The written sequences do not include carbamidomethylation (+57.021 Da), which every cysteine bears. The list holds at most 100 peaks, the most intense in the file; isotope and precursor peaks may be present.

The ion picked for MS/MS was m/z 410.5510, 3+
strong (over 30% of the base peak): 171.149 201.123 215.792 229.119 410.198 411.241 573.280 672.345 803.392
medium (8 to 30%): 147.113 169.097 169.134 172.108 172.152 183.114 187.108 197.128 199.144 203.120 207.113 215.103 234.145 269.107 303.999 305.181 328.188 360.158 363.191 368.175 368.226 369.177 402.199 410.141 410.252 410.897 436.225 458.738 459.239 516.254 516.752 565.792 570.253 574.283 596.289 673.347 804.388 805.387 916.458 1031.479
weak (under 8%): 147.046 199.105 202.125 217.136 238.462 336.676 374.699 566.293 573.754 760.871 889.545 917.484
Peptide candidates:
* VVDLMVHMASK, probability 99%
PTMs: none
Calculated mass: 1228.6308 Da
Mass error: +0.3 ppm
Bonds covered: 10 of 10
Taxon: Bos taurus
Neutral mass: 1228.631 Da
Order not fixed by the main ion series: none
Identified fragments:
| m/z | ion |
|---|---|
| 147.113 | y1 |
| 171.149 | a2 |
| 172.152 | a2 M+1 |
| 187.108 | VD-CO internal |
| 199.144 | b2 |
| 201.123 | DL-CO internal |
| 202.125 | DL-CO internal M+1 |
| 215.103 | VD internal |
| 229.119 | DL internal |
| 234.145 | y2 |
| 269.107 | HM internal |
| 305.181 | y3 |
| 328.188 | VDL internal |
| 336.676 | y6^2 |
| 360.158 | DLM internal |
| 368.175 | MVH internal |
| 369.177 | MVH internal M+1 |
| 402.199 | y7^2 |
| 436.225 | y4 |
| 458.738 | y8^2 |
| 459.239 | y8^2 M+1 |
| 516.254 | y9^2 |
| 516.752 | y9^2 M+1 |
| 565.792 | y10^2 |
| 566.293 | y10^2 M+1 |
| 573.280 | y5 |
| 574.283 | y5 M+1 |
| 672.345 | y6 |
| 673.347 | y6 M+1 |
| 803.392 | y7 |
| 804.388 | y7 M+1 |
| 805.387 | y7 M+2 |
| 916.458 | y8 |

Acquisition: Organism of origin: Bos taurus. Sample conditions: material: hypothalamic arcuate nucleus. The peptides result from digestion with trypsin. The peptide ions were fragmented by HCD; the mass spectrometer was Q Exactive HF.